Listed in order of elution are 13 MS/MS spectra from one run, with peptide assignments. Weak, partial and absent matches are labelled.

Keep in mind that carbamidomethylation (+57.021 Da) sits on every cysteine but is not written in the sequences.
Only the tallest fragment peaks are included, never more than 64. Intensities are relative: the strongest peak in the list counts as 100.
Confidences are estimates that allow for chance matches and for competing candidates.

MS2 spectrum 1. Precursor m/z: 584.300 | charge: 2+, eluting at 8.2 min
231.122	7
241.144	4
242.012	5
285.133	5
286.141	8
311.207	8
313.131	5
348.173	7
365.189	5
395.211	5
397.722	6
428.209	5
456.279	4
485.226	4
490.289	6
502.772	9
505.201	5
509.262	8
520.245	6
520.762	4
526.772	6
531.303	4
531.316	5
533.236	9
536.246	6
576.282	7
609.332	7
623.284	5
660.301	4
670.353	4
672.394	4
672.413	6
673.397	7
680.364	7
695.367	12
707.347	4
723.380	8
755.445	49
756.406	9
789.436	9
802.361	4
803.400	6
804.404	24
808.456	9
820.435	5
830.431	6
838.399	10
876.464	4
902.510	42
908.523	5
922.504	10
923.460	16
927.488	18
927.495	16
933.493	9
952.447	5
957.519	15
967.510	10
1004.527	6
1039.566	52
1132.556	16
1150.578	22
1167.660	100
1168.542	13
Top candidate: YAGEKETEIK
Probability correct: 90%
Explained peaks: 490.289 y4, 502.772 y9 2+, 660.301 b6-H2O, 876.464 y7, 933.493 y8, 1004.527 y9

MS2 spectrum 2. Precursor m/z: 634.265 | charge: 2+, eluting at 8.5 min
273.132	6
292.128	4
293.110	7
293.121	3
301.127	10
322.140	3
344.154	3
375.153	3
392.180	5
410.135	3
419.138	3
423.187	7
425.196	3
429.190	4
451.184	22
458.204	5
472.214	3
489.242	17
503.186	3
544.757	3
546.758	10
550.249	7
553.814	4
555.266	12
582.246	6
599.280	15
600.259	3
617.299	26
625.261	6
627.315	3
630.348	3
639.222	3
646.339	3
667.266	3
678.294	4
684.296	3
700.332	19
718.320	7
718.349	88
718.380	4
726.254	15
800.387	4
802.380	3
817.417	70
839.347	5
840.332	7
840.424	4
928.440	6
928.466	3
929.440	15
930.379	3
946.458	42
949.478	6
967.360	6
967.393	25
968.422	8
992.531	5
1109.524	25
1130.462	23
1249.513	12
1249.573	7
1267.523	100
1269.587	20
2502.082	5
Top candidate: HYGAISCDGCK
Probability correct: 90%
Explained peaks: 273.132 a2, 301.127 b2, 429.190 b4, 625.261 parent-H2O 2+, 639.222 y5, 726.254 y6, 839.347 y7, 967.393 y9, 1130.462 y10, 1267.523 parent

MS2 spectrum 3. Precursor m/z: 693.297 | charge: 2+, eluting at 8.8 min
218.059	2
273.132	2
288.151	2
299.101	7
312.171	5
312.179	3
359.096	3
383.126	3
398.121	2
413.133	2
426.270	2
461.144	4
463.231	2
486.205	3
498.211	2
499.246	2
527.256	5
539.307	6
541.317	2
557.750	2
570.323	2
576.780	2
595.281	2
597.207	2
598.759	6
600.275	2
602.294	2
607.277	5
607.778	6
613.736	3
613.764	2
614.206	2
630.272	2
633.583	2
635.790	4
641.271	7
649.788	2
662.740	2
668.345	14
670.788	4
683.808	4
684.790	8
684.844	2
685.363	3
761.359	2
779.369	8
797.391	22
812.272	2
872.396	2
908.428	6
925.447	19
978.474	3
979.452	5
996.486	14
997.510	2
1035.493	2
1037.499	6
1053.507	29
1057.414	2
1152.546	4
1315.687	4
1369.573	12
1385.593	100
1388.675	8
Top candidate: DGCGAQEENLHR
Probability correct: 99%
Explained peaks: 218.059 int. GC, 312.179 y2, 461.144 b5, 463.231 y7 2+, 527.256 y9 2+, 539.307 y4, 598.759 y10-NH3 2+, 607.277 y10 2+, 607.778 y10 2+ 13C, 635.790 y11 2+, 668.345 y5, 684.790 parent-NH3 2+, 779.369 y6-H2O, 797.391 y6, 908.428 y7-NH3, 925.447 y7, 978.474 y8-H2O, 979.452 y8-NH3, 996.486 y8, 1035.493 y9-H2O, 1053.507 y9, 1385.593 parent

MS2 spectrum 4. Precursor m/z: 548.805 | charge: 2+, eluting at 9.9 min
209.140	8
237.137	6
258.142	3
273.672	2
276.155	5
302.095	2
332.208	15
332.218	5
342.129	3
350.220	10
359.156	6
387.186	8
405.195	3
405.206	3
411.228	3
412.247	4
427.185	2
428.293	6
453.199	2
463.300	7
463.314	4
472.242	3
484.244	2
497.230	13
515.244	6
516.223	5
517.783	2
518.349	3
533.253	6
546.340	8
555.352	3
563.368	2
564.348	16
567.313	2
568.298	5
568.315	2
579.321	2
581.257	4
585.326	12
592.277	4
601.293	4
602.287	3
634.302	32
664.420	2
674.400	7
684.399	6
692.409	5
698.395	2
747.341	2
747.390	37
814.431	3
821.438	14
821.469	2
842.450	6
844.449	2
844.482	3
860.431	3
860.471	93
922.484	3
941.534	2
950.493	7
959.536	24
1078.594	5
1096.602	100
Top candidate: HVILTQEEK
Probability correct: 99%
Explained peaks: 209.140 a2, 237.137 b2, 258.142 y2-H2O, 273.672 b5-H2O 2+, 276.155 y2, 332.208 b3-H2O, 350.220 b3, 359.156 int. TQE, 387.186 y3-H2O, 405.195 y3, 411.228 b7 2+, 463.300 b4, 472.242 int. LTQE, 515.244 y4-H2O, 516.223 y4-NH3, 533.253 y4, 546.340 b5-H2O, 564.348 b5, 634.302 y5, 674.400 b6-H2O, 692.409 b6, 747.390 y6, 821.438 b7, 842.450 y7-H2O, 860.471 y7, 941.534 y8-H2O, 950.493 b8, 959.536 y8, 1096.602 parent

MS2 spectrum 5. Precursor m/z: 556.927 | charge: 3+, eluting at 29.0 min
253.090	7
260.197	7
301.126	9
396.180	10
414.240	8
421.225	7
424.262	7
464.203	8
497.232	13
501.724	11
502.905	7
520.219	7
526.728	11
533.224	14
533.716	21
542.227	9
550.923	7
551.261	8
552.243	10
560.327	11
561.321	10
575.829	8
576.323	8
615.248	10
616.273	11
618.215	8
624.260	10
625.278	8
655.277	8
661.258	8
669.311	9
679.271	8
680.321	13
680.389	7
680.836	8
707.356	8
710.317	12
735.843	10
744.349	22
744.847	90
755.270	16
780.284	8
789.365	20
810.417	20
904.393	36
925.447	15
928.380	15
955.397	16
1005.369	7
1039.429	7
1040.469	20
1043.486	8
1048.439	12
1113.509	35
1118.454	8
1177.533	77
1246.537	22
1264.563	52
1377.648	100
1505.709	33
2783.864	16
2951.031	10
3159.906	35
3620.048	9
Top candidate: YQLSHDDSYHYLK
Probability correct: 99%
Explained peaks: 260.197 y2, 550.923 parent-H2O 3+, 551.261 parent-H2O 3+ 13C, 560.327 y4, 615.248 b10-NH3 2+, 680.321 y11-H2O 2+, 744.349 y12-H2O 2+, 744.847 y12-NH3 2+, 810.417 y6, 925.447 y7, 928.380 b8-H2O, 1040.469 y8, 1177.533 y9, 1264.563 y10, 1377.648 y11, 1505.709 y12

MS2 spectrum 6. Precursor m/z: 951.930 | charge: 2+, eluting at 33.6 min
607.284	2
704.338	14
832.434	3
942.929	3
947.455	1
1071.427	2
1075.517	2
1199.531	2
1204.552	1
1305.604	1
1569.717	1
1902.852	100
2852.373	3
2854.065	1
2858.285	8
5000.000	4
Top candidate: FGETYTEQDKPPGYDR
Probability correct: 99%
Explained peaks: 607.284 y5, 704.338 y6, 832.434 y7, 942.929 parent-H2O 2+, 947.455 y8, 1071.427 b9, 1075.517 y9, 1199.531 b10, 1204.552 y10, 1305.604 y11, 1569.717 y13, 1902.852 parent

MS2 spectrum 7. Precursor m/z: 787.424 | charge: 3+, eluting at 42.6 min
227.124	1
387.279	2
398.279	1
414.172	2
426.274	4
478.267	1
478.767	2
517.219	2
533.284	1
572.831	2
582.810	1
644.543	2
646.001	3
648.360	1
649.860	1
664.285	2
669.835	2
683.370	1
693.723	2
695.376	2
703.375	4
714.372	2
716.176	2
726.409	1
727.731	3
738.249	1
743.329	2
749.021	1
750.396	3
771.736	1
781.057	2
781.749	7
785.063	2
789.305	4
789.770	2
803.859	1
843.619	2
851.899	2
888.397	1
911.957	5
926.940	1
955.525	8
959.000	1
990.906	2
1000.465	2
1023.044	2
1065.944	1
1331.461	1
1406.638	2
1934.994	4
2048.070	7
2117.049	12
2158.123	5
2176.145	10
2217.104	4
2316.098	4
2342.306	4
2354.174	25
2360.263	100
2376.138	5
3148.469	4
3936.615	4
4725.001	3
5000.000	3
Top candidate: LAQLIDDKKHDQPEVQDIVR
Probability correct: 60%
Explained peaks: 398.279 a4, 426.274 b4, 478.267 y8 2+, 533.284 y9-H2O 2+, 572.831 b10-H2O 2+, 683.370 y17 3+, 703.375 b12 2+, 781.749 parent-NH3 3+, 955.525 y8, 959.000 y16-H2O 2+, 1934.994 y16, 2048.070 y17, 2158.123 y18-H2O, 2176.145 y18, 2360.263 parent

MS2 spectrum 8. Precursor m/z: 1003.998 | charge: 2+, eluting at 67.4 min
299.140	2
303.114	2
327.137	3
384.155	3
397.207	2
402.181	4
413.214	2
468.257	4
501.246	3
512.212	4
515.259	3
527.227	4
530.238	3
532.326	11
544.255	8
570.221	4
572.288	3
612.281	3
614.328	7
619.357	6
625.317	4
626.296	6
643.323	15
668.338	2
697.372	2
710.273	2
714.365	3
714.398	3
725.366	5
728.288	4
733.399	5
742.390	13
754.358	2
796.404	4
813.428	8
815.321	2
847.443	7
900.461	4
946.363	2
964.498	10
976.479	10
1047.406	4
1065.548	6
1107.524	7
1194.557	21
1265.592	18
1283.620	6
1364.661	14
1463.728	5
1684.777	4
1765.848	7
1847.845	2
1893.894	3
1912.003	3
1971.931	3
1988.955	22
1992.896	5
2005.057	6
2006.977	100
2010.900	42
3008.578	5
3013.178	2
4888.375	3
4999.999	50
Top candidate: LQNGMVVASMENNSPIFR
Probability correct: 99%
Explained peaks: 303.114 int. NGM, 402.181 int. NGMV, 413.214 b4, 527.227 b5-NH3, 532.326 y4, 544.255 b5, 619.357 y5, 625.317 b6-H2O, 626.296 b6-NH3, 643.323 b6, 714.398 a7, 725.366 b7-NH3, 733.399 y6, 742.390 b7, 796.404 b8-NH3, 813.428 b8, 847.443 y7, 900.461 b9, 976.479 y8, 1107.524 y9, 1194.557 y10, 1265.592 y11, 1364.661 y12, 1463.728 y13, 1765.848 y16, 1893.894 y17, 2006.977 parent

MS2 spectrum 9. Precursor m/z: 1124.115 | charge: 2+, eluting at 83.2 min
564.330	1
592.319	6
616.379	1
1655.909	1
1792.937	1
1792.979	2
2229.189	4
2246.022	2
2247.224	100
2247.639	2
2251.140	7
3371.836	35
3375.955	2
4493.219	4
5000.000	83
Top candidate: NNLLHPYLPLNNLDLLTNR
Probability correct: 60%
Explained peaks: 592.319 b5, 616.379 y5, 1655.909 y14, 1792.979 y15, 2247.224 parent

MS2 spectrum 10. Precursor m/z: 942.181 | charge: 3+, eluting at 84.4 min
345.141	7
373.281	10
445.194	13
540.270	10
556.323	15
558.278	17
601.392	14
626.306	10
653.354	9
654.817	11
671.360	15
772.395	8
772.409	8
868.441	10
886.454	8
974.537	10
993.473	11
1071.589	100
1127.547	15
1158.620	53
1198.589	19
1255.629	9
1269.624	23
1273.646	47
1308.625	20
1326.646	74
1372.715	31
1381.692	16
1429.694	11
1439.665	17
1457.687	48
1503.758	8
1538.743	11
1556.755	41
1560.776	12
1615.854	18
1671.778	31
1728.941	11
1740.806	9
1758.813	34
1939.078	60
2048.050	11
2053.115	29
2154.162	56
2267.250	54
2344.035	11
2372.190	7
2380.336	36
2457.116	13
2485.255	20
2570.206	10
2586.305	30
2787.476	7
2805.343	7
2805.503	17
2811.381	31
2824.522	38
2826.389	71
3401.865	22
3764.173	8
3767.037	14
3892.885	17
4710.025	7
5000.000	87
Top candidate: ETDVILTNPILPEHVLQENIPGNIR
Probability correct: 90%
Explained peaks: 445.194 b4, 540.270 b5-H2O, 556.323 y5, 558.278 b5, 653.354 b6-H2O, 671.360 b6, 772.409 b7, 868.441 b8-H2O, 886.454 b8, 1615.854 y14, 1728.941 y15, 1939.078 y17, 2053.115 y18, 2154.162 y19, 2267.250 y20, 2380.336 y21, 2824.522 parent

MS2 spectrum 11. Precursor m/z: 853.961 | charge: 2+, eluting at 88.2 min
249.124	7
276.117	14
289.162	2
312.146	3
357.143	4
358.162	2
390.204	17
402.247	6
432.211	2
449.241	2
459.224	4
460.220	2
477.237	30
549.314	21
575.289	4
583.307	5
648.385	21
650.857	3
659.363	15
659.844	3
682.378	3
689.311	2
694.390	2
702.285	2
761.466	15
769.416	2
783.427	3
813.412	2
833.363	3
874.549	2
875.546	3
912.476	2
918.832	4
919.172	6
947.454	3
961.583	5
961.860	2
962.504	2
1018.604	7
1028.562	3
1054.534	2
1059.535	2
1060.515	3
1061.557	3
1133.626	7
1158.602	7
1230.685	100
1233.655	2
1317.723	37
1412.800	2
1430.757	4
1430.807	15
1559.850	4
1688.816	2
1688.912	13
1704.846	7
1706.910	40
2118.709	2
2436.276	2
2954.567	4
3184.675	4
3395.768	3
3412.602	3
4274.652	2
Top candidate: FELSPDGSLIVFINR
Probability correct: 99%
Explained peaks: 249.124 a2, 289.162 y2, 357.143 int. SPDG, 390.204 b3, 402.247 y3, 449.241 a4, 459.224 b4-H2O, 477.237 b4, 549.314 y4, 583.307 int. PDGSLI, 648.385 y5, 650.857 y12-NH3 2+, 659.363 y12 2+, 689.311 b6, 761.466 y6, 833.363 b8, 874.549 y7, 961.583 y8, 1018.604 y9, 1059.535 b10, 1133.626 y10, 1158.602 b11, 1230.685 y11, 1317.723 y12, 1412.800 y13-H2O, 1430.807 y13, 1559.850 y14, 1706.910 parent

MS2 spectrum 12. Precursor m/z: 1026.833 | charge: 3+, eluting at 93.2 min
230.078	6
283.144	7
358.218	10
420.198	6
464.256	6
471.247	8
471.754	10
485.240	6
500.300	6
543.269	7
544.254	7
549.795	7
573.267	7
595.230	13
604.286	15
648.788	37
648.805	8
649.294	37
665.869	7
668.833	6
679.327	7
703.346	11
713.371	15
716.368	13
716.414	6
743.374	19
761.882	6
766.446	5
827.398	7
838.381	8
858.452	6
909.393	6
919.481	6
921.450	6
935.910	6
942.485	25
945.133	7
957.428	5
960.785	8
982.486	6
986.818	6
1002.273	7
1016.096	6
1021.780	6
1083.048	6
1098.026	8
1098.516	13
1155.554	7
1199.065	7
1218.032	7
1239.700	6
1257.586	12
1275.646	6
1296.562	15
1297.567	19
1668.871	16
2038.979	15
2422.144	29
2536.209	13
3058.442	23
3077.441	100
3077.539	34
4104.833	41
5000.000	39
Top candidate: CALAQGVQIVGVNDPFIPADYM(ox)VYM(ox)FK
Probability correct: 60%
Explained peaks: 544.254 b5, 604.286 y4, 648.788 y10 2+, 649.294 y10 2+ 13C, 703.346 y5, 827.398 y13 2+, 1296.562 y10, 1297.567 y10 13C

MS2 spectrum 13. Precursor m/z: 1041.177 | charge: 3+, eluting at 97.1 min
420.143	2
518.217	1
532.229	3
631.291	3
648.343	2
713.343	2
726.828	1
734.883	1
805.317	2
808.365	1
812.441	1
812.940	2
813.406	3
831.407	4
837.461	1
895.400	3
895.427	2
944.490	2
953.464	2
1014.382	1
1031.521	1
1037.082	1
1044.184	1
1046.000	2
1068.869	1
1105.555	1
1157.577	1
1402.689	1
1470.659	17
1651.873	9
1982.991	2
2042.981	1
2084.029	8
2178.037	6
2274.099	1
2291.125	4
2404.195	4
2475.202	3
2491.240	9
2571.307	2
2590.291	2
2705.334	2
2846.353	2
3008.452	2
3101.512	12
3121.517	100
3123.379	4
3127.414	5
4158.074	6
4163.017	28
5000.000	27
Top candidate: LSDTDVSLLSWLHALPTETFSCPFEQK
Probability correct: 90%
Explained peaks: 532.229 b5, 631.291 b6, 648.343 y5, 726.828 y12-H2O 2+, 808.365 y6, 813.406 b8-H2O, 831.407 b8, 895.400 y7, 944.490 b9, 1031.521 b10, 1046.000 y17 2+, 1157.577 b21 2+, 1470.659 y12, 1651.873 b15, 2178.037 y18, 2274.099 y19-NH3, 2291.125 y19, 2404.195 y20, 2491.240 y21, 2590.291 y22, 2705.334 y23, 3008.452 y26, 3121.517 parent

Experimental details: Species: Adineta vaga. Sample details: material: whole animal soluble protein extract. Proteolysis was carried out with trypsin. Data were collected on timsTOF Pro.